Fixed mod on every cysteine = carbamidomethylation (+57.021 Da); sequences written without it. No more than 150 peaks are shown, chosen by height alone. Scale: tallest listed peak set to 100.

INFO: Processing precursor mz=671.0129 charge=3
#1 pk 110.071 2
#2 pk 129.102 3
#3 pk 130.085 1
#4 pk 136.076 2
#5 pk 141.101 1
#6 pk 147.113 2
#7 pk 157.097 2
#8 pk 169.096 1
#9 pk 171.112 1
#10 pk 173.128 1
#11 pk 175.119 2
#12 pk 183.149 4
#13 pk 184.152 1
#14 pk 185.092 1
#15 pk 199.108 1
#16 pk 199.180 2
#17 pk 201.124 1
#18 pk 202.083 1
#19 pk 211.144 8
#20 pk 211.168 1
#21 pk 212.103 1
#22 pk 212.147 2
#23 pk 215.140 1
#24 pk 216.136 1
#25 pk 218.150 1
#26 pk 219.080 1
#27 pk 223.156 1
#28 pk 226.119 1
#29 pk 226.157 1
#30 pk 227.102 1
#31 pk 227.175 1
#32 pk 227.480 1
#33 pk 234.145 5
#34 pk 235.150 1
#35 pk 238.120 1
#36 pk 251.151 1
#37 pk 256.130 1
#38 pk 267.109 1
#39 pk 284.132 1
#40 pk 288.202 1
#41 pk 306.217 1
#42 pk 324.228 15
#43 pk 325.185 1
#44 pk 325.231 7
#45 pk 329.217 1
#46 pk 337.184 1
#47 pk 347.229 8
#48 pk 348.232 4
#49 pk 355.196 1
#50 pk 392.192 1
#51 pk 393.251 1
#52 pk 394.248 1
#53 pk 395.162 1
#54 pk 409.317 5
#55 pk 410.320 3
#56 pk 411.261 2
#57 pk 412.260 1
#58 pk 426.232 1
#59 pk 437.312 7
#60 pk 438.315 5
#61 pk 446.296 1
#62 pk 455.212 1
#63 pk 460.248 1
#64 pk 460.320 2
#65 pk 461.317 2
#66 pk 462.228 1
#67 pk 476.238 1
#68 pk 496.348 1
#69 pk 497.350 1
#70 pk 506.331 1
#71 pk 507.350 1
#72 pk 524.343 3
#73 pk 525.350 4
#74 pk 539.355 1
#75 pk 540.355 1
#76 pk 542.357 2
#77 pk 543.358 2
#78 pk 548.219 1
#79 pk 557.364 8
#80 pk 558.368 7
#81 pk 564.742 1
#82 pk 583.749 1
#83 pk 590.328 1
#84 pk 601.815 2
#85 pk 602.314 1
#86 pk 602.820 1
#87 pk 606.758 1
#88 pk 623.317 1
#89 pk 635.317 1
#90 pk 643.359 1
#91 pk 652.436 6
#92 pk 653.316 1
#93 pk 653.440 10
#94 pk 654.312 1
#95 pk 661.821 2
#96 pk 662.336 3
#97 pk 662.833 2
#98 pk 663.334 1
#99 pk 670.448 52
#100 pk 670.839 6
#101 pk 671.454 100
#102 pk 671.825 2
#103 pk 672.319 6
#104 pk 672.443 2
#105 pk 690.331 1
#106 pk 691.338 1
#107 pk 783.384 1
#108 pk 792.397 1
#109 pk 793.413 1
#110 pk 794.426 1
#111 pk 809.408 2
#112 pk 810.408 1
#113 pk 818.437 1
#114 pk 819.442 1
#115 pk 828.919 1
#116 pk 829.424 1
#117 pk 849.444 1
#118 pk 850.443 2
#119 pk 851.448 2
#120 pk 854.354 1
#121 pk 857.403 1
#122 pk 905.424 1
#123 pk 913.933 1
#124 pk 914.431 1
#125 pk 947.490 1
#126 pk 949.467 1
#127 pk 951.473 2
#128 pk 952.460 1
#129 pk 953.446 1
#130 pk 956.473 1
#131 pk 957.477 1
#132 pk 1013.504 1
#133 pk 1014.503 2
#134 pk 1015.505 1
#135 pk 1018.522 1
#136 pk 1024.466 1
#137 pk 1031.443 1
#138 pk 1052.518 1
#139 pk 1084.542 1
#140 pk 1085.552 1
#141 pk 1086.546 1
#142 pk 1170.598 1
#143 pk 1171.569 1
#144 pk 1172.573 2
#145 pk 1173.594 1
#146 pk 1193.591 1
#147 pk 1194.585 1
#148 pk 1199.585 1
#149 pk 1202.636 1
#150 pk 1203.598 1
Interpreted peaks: 147.113 = y1 +K, 218.150 = y2 +A, 462.228 = y4 +DE, 690.331 = y6 +EV, 818.437 = y7 +K, 1202.636 = y11, 601.815 = y11^2, 828.919 = y15^2, 226.157 = b2 +KP, 355.196 = b3 +E, 809.408 = b7, 1193.591 = b11, 129.102 = y1-H2O, 130.085 = y1-NH3, 201.124 = y2-NH3, 337.184 = b3-H2O, 169.096 = b3-H2O^2, 602.314 = y11^2 M+1, 602.820 = y11^2 M+2, 691.338 = y6 M+1, 810.408 = b7 M+1, 819.442 = y7 M+1, 829.424 = y15^2 M+1, 1194.585 = b11 M+1
Best match: KPEPELDPSSIKEVDEAK
Estimated confidence: high, 90%
Calculated mass: 2010.0157 Da; Share of listed intensity explained: 6%; Backbone bonds with an ion: 8 of 17; Precursor neutral mass: 2010.017 Da; Order not shown by the fragments: K1-P2, P4-D7, P8-I11, E13-V14, D15-E16

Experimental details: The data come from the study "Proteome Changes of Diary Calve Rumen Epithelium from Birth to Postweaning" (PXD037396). Origin (species): Bos taurus. Sample conditions: strain: Holstein; material: rumen epithelium. The protease here was trypsin. Mass spectrometer Q Exactive HF, fragmentation HCD.